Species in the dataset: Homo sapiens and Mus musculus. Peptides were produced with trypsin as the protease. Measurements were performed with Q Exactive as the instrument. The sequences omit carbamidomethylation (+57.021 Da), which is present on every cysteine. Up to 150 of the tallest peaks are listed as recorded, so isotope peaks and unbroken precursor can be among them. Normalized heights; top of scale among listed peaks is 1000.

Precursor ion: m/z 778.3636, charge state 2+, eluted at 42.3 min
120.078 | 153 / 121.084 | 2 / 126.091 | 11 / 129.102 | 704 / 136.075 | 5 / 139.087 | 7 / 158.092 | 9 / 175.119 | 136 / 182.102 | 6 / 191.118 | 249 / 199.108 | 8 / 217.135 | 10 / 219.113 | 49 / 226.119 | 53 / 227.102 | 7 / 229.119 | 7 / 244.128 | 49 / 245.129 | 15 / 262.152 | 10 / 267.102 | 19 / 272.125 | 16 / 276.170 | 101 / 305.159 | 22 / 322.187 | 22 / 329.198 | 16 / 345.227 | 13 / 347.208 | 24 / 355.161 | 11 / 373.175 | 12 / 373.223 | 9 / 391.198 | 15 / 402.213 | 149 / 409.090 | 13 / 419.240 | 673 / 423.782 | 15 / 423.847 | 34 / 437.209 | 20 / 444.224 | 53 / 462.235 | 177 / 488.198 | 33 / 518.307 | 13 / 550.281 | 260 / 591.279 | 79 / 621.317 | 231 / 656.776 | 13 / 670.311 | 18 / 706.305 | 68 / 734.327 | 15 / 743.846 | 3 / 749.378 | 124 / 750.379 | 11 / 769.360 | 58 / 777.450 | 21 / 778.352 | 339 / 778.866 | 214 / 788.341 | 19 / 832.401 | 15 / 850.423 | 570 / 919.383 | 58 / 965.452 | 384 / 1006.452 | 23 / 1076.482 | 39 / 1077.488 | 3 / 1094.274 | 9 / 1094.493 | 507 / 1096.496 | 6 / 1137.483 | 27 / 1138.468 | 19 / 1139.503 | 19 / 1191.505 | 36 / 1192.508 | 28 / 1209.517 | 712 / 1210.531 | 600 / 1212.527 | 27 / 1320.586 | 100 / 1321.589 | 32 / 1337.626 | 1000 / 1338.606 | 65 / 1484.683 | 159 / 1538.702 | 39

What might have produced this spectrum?
AFKDEDTQAMPFR
Probability correct: 0.99

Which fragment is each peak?
- 158.092: y(1)-NH3
- 175.119: y(1)
- 191.118: a(2)
- 217.135: int PF-CO
- 219.113: b(2)
- 244.128: int KD
- 245.129: int PF
- 276.170: int FK
- 305.159: y(2)-NH3
- 322.187: y(2)
- 329.198: b(3)-H2O
- 347.208: b(3)
- 355.161: int KDE-H2O
- 373.175: int KDE
- 391.198: int FKD
- 402.213: y(3)-NH3
- 419.240: y(3)
- 444.224: b(4)-H2O
- 462.235: b(4)
- 488.198: int KDED
- 550.281: y(4)
- 591.279: b(5)
- 621.317: y(5)
- 706.305: b(6)
- 734.327: y(12)-NH3++
- 749.378: y(6)
- 750.379: y(6) 13C
- 769.360: parent-H2O++
- 850.423: y(7)
- 965.452: y(8)
- 1006.452: b(9)
- 1076.482: y(9)-H2O
- 1077.488: y(9)-H2O 13C
- 1094.493: y(9)
- 1137.483: b(10)
- 1191.505: y(10)-H2O
- 1192.508: y(10)-H2O 13C
- 1209.517: y(10)
- 1210.531: y(10) 13C
- 1320.586: y(11)-NH3
- 1321.589: y(11)-NH3 13C
- 1337.626: y(11)
- 1484.683: y(12)

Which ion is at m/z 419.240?
That's y(3) at m/z 419.240, in other words the last 3 residues (PFR), charge 1+.